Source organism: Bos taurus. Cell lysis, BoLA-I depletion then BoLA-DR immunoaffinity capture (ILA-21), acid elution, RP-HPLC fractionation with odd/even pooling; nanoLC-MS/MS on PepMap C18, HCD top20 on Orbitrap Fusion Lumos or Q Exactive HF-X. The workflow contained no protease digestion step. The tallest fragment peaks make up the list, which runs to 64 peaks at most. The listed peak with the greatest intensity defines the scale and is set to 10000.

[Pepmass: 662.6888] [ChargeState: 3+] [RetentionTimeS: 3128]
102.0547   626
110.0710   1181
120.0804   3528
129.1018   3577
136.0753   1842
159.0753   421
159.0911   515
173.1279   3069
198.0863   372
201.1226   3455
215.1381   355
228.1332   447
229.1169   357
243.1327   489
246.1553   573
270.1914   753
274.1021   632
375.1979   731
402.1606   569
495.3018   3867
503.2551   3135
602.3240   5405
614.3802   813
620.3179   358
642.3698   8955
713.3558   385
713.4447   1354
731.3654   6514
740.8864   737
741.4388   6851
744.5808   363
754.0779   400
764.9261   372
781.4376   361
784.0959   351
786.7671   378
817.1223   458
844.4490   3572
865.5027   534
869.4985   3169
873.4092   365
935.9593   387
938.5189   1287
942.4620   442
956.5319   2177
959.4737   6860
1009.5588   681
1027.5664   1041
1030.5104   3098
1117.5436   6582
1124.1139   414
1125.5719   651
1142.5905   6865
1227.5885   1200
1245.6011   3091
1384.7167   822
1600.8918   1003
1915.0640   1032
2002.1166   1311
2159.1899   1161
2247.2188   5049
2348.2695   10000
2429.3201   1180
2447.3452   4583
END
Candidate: RLPQFVQSADLEVQERA 90%
Mods: none
Molecular formula: C86H140N26O28
Calculated mass: 1985.0330 Da
Explained intensity: 68%
Protein: AP-3 complex subunit delta-1 (AP3D1, Q865S1)
Location: 556-572
Measured neutral mass: 1985.045 Da
Residues whose order the peaks leave open: R1-L2, P3-Q4, R16-A17
Identified fragments:
- y2, 246.1553
- y3, 375.1979
- y4, 503.2551
- y5, 602.3240
- y6, 731.3654
- y7, 844.4490
- y8, 959.4737
- y9, 1030.5104
- y10, 1117.5436
- y11, 1245.6011
- b2, 270.1914
- b4, 495.3018
- b5, 642.3698
- b6, 741.4388
- b7, 869.4985
- b8, 956.5319
- b9, 1027.5664
- b10, 1142.5905
- b12, 1384.7167
- y6-18, 713.3558
- y11-18, 1227.5885
- b8-18, 938.5189
- b9-18, 1009.5588
- b10-17, 1125.5719
- a6, 713.4447
- internal SA, 159.0753
- internal DL-28, 201.1226
- internal LE-28, 215.1381
- internal VQ, 228.1332
- internal DL, 229.1169
- internal LE, 243.1327
- internal SAD, 274.1021
- internal QSAD, 402.1606
- E immonium, 102.0547
- F immonium, 120.0804